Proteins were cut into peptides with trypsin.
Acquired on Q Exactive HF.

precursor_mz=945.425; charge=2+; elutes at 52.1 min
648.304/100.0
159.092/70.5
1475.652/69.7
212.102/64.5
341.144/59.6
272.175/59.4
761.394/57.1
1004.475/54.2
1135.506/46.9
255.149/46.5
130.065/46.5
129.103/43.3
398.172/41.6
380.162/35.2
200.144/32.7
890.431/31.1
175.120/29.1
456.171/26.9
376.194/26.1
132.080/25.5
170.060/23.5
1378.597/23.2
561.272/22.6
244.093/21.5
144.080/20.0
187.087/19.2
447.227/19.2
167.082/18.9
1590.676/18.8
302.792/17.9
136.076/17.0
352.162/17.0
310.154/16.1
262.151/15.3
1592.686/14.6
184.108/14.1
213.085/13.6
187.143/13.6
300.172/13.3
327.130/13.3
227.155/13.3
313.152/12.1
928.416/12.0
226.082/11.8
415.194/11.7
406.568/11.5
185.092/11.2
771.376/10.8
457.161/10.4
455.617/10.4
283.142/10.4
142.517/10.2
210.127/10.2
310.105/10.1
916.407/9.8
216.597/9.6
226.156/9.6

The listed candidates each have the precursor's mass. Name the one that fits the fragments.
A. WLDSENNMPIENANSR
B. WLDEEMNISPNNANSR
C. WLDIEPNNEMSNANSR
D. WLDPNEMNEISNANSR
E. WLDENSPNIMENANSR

Chosen: D (WLDPNEMNEISNANSR).

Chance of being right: 0.99
Annotation: imm W 159.092; y1 175.120; int. PN-CO 184.108; int. DP-CO 185.092; int. PN 212.102; int. DP 213.085; int. NE-H2O 226.082; int. NE 244.093; y2 262.151; a2 272.175; b2 300.172; int. DPN 327.130; int. PNE 341.144; y3 376.194; b3 415.194; y4 447.227; int. DPNE 456.171; y5 561.272; y6 648.304; y7 761.394; y8 890.431; y9 1004.475; y10 1135.506; y12 1378.597; y13 1475.652; y14 1590.676